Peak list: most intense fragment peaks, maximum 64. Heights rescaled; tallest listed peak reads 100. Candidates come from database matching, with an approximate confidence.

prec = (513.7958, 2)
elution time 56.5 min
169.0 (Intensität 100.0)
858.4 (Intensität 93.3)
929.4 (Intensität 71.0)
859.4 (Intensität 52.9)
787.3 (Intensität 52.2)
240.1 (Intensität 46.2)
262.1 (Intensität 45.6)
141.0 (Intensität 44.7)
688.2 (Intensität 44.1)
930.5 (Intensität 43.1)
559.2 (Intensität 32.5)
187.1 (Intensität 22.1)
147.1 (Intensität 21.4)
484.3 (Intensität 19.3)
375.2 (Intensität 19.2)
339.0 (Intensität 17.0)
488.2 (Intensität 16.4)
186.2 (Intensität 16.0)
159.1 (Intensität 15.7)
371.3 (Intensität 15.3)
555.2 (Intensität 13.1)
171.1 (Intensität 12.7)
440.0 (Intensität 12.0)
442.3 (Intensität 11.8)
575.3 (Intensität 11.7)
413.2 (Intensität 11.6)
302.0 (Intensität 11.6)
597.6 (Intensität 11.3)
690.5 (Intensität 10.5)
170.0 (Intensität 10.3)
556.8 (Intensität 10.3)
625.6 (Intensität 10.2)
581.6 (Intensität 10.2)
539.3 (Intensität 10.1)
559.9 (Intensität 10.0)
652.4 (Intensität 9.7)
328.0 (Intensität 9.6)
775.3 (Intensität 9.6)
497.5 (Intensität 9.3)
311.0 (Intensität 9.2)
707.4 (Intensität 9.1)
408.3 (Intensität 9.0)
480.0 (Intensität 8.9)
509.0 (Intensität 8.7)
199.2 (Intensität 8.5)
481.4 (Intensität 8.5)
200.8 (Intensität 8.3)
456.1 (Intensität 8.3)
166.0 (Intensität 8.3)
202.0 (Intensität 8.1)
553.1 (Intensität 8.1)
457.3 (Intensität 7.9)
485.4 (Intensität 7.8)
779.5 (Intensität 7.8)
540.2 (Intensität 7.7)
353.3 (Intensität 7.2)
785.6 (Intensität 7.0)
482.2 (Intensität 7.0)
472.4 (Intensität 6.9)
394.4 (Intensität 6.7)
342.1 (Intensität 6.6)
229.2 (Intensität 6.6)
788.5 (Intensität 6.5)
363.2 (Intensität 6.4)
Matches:
1. PAAVEALIDK, very high, 99%
Modified residues: none | Calculated monoisotopic mass: 1025.5757 Da | Intensity explained: 62% | Bonds covered: 9 of 9 | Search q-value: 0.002 | Protein's organism: Filifactor alocis | Specificity: one end was not made by the enzyme | Stretches of unproven order: none
Peaks accounted for: 147.1 = y(1), 262.1 = y(2), 375.2 = y(3), 488.2 = y(4), 559.2 = y(5), 688.2 = y(6), 787.3 = y(7), 394.4 = y(7)^2+, 858.4 = y(8), 929.4 = y(9), 169.0 = b(2), 240.1 = b(3), 339.0 = b(4), 539.3 = b(6), 652.4 = b(7), 141.0 = a(2), 311.0 = a(4), 859.4 = y(8) isotope, 930.5 = y(9) isotope

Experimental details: This one is from Filifactor alocis. Sample details: material: cells; medium: fastidious anaerobe agar; time: 3 days; extract: tryptic digest (PreOmics iST). Digested with trypsin. The fragmentation method was HCD, and the measurements were made on Orbitrap Fusion. MS2 resolution: low (0.5 m/z tolerance).